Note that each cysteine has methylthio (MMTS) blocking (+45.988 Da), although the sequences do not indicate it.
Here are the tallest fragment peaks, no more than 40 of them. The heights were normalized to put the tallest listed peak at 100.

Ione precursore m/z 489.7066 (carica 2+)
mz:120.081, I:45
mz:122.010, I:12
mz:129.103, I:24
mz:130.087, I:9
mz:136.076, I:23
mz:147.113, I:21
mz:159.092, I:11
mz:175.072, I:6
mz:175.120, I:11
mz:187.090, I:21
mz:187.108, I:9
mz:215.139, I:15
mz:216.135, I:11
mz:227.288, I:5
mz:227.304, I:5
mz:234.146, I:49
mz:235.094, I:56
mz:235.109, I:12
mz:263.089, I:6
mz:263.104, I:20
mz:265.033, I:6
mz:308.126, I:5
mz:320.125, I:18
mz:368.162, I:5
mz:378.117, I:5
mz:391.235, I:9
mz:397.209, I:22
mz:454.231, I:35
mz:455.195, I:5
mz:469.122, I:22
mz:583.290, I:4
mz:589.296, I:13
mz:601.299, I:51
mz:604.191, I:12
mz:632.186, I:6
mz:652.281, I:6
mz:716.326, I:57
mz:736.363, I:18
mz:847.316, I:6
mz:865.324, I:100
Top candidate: ICDFGYSK - 99%
Monoisotopic mass: 977.3987 Da
Precursor mass error: -0.0 ppm
Stretches of unproven order: none
Interpreted peaks: 120.081: imm. F; 129.103: y1-H2O; 130.087: y1-NH3; 136.076: imm. Y; 147.113: y1; 216.135: y2-H2O; 234.146: y2; 235.094: a2; 235.109: int DF-CO; 263.089: b2; 263.104: int DF; 265.033: int CD; 308.126: int GYS; 320.125: int DFG; 368.162: int FGY; 378.117: b3; 397.209: y3; 454.231: y4; 455.195: int FGYS; 469.122: int CDFG; 583.290: y5-H2O; 601.299: y5; 716.326: y6; 847.316: y7-H2O; 865.324: y7

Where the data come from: The sample was sourced from Arabidopsis thaliana. Sample conditions: strain: Col-0; material: seedlings, 7-day-old; extract: streptavidin pull-down of biotinylated proteins, on-bead trypsin digest. Digest: trypsin. The spectra come from Orbitrap Exploris 480, and fragmentation was by HCD.